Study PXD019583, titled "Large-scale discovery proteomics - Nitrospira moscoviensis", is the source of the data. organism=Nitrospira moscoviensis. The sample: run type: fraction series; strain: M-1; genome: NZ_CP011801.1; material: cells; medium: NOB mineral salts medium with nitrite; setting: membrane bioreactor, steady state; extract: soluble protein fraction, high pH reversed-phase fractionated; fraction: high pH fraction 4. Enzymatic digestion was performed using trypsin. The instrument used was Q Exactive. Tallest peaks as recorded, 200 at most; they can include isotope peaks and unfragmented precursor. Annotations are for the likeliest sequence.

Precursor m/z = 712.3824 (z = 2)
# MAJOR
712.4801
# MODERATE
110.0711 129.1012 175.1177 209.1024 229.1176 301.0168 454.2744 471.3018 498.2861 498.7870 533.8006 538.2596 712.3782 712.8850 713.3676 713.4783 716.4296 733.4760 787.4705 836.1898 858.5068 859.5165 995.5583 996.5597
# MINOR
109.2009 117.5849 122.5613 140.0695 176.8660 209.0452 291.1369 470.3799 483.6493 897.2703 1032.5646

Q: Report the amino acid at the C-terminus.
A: R, that is, arginine.

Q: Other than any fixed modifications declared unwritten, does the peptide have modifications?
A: No.

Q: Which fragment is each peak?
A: 175.1177 y1; 716.4296 y6; 787.4705 y7; 858.5068 y8; 995.5583 y9; 498.2861 y9^2; 533.8006 y10^2; 229.1176 b2; 712.3782 precursor^2; 209.1024 int AH; 110.0711 imm. H; 498.7870 y9^2 isotope; 712.8850 precursor^2 isotope; 859.5165 y8 isotope; 996.5597 y9 isotope

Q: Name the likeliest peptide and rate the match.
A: LDEAHAAVNSLKR - 99%

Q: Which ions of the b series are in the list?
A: b2.

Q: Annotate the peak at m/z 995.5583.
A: That peak, m/z 995.5583, is y9: the last 9 residues (HAAVNSLKR), charge 1+.

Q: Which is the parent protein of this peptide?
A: Ribbon-helix-helix protein CopG domain-containing protein (NITMOv2_1933, A0A0K2GCN0), residues 70 to 82.

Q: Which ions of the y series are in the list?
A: y1, y6, y7, y8, y9 and y10.